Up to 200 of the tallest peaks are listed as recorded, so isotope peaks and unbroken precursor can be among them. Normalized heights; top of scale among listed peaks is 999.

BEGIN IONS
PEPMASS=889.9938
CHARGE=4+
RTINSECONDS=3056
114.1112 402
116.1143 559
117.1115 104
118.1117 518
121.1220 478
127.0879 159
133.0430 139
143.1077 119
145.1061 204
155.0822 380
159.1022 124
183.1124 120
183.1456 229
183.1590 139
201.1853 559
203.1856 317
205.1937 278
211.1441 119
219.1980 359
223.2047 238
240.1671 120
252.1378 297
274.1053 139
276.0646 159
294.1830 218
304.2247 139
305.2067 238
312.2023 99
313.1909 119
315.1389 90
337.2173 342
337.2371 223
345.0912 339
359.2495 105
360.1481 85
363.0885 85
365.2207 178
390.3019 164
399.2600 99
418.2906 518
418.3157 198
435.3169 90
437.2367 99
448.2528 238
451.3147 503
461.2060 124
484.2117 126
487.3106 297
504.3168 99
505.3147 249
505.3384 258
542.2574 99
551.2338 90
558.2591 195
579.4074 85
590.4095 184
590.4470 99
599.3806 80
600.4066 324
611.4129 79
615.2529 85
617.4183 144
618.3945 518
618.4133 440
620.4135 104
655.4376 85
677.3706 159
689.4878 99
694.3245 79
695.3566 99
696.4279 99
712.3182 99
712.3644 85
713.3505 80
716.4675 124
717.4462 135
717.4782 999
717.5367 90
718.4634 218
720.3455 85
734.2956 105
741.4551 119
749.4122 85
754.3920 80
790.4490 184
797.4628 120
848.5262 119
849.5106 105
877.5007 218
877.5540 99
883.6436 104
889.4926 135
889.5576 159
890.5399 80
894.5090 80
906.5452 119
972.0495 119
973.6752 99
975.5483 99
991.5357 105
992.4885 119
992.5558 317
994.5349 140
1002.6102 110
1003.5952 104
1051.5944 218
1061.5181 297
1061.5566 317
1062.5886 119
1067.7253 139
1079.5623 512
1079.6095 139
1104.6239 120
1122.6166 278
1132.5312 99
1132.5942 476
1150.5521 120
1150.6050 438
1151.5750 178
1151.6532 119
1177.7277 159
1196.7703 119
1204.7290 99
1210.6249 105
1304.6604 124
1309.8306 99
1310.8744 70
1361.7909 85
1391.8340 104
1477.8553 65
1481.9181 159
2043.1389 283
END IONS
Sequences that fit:
#1 [+304.2054]-LSLVC[+57.0215]DSAPGPITMDLTGDLEALK[+304.2054]K[+304.2054]	99%
Molecular formula: C135[13C]21H266N37[15N]3O48S2 | Bonds covered: 16 of 24 | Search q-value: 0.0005 | Source protein: Rho GDP dissociation inhibitor beta (ARHGDIB, A0ABI7ZW65) | Location: 110-134 | Neutral mass: 3555.946 Da | Residues whose order the peaks leave open: P9-G10, P11-I12, T13-D15, L16-T17, G18-D19, A22-K24
Explained peaks: 451.3147 is y1, 1067.7253 is y4, 1196.7703 is y5, 1309.8306 is y6, 655.4376 is y6^2, 1481.9181 is y8, 741.4551 is y8^2, 848.5262 is y10^2, 2043.1389 is y13, 418.2906 is b1, 505.3384 is b2, 618.4133 is b3, 717.4782 is b4, 877.5007 is b5, 992.5558 is b6, 1079.5623 is b7, 1150.6050 is b8, 1304.6604 is b10, 487.3106 is b2-H2O, 600.4066 is b3-H2O, 1061.5566 is b7-H2O, 1132.5942 is b8-H2O, 390.3019 is a1, 590.4095 is a3, 849.5106 is a5, 461.2060 is int(ITMD), 558.2591 is int(PITMD), 133.0430 is imm(C(cam)), 114.1112 is reporter ion, 116.1143 is reporter ion, 117.1115 is reporter ion, 118.1117 is reporter ion, 121.1220 is reporter ion

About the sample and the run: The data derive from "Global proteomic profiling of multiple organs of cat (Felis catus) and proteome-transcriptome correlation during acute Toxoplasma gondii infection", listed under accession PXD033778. The sample was taken from Felis catus. Proteins were proteolysed with trypsin. The peptides were measured on TripleTOF 5600.